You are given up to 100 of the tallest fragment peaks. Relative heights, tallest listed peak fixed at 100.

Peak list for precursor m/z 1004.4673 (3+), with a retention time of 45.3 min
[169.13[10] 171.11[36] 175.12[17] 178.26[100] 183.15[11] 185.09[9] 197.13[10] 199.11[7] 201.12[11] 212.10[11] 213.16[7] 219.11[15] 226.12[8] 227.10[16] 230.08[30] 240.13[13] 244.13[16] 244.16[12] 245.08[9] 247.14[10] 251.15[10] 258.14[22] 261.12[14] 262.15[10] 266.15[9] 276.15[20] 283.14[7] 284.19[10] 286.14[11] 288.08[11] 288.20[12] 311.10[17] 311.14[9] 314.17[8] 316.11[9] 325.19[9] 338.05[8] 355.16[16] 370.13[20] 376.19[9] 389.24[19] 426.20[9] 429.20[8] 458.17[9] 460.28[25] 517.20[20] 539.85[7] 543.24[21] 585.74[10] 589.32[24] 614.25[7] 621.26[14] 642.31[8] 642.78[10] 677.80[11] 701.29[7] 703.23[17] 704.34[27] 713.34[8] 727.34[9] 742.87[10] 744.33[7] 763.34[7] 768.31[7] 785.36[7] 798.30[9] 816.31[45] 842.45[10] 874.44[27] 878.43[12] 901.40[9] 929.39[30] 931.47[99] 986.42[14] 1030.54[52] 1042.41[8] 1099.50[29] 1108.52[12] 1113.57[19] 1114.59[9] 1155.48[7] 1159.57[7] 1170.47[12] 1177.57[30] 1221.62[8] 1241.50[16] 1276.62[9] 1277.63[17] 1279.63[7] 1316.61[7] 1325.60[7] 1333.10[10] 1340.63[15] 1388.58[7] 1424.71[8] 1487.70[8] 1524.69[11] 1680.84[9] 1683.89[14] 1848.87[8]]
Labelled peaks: 276.15 [y2 +EK] | 389.24 [y3 +I] | 460.28 [y4 +A] | 589.32 [y5 +E] | 704.34 [y6 +D] | 874.44 [y8 +GI] | 931.47 [y9 +G] | 1030.54 [y10 +V] | 1177.57 [y11 +M(ox)] | 1340.63 [y12 +Y] | 1487.70 [y13 +F] | 171.11 [b2 +GI] | 284.19 [b3 +L] | 986.42 [b9] | 1099.50 [b10 +L] | 1325.60 [b12 +PE] | 727.34 [b13++ +Q] | 1524.69 [b14 +A] | 258.14 [y2-H2O] | 1113.57 [y11-CH4SO] | 1159.57 [y11-H2O] | 286.14 [internal-LN(deam)G] | 288.08 [internal-N(deam)GD] | 314.17 [internal-EAI] | 316.11 [internal-DEA] | 355.16 [internal-PEQ] | 426.20 [internal-PEQA] | 429.20 [internal-IDEA] | 458.17 [internal-FYM(ox)]
Candidate sequences:
1) GILN(deam)GDYDHLPEQAFYM(ox)VGGIDEAIEK (prob. 90%)
Molecular formula: C134H199N31O46S
Precursor error: -3.5 ppm
Share of listed intensity explained: 39%
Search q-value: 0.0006
Order not shown by the fragments: G1-I2, N4-H9, P11-E12, G20-I21, E26-K27

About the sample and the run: The digest was prepared with trypsin. MS2 spectra: HCD, acquired on Orbitrap Fusion Lumos.